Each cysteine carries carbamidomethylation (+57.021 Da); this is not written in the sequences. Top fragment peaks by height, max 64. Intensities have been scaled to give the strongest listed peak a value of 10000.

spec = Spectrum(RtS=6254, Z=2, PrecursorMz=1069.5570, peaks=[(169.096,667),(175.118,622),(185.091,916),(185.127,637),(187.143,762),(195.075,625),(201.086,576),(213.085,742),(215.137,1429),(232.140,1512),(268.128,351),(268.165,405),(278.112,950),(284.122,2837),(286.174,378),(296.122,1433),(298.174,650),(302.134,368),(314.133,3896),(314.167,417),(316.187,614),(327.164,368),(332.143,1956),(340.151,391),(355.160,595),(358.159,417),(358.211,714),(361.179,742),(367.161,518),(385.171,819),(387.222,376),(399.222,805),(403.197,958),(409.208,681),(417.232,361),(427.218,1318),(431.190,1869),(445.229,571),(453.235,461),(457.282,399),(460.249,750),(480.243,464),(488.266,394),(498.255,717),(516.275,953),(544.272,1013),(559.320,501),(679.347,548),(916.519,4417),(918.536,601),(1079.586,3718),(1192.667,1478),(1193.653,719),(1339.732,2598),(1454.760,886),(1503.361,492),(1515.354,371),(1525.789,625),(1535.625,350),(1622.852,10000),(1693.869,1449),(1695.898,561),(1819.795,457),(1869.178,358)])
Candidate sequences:
1. ETTLAPADFIYPLFVVEGR | high, 99%
Theoretical neutral mass: 2137.1096 Da | Mass error: -4.7 ppm | Intensity explained: 75% | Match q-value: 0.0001 | Organism: Nitrospira moscoviensis
Labelled peaks: 169.096 [internal AP], 175.118 [y1], 185.127 [internal LA], 187.143 [internal TL-28], 213.085 [b2-18], 215.137 [internal TL], 232.140 [y2], 268.165 [internal TLA-18], 284.122 [internal PAD], 286.174 [internal TLA], 298.174 [internal TTL-18], 314.133 [b3-18], 316.187 [internal TTL], 332.143 [b3], 355.160 [internal APAD], 358.211 [internal PLF], 361.179 [y3], 387.222 [internal TTLA], 417.232 [a4], 427.218 [b4-18], 431.190 [internal PADF], 445.229 [b4], 457.282 [internal PLFV], 460.249 [y4], 498.255 [b5-18], 544.272 [internal PADFI], 559.320 [y5], 916.519 [y8], 1079.586 [y9], 1192.667 [y10], 1339.732 [y11], 1454.760 [y12], 1525.789 [y13], 1622.852 [y14], 1693.869 [y15]

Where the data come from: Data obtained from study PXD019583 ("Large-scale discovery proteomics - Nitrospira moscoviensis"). Source species: Nitrospira moscoviensis. The protease here was trypsin. For these measurements the instrument was Q Exactive.